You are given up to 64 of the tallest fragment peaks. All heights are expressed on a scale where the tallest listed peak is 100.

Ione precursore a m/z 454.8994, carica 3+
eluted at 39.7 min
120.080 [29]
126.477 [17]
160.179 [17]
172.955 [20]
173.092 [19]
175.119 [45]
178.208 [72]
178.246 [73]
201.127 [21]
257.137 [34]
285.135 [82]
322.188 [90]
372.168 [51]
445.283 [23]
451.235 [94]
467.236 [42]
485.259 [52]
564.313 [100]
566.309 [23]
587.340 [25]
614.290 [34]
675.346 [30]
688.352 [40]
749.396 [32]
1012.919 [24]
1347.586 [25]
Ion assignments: [(175.119, "y1 +R"), (322.188, "y2 +F"), (451.235, "y3 +E"), (564.313, "y4 +L"), (749.396, "y6 +GQ"), (285.135, "b2 +HF"), (372.168, "b3 +S"), (614.290, "b5 +LE"), (675.346, "y5-NH3"), (467.236, "b4-H2O"), (257.137, "a2"), (120.080, "imm F")]
Best candidate: HFSLEGQLEFR - 0.99
Calculated monoisotopic mass: 1361.6728 Da; Explained intensity: 59%

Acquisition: The sample was prepared from Pyropia haitanensis. The peptides come from proteins digested with trypsin. Instrument = Orbitrap Fusion Lumos; fragmentation = HCD.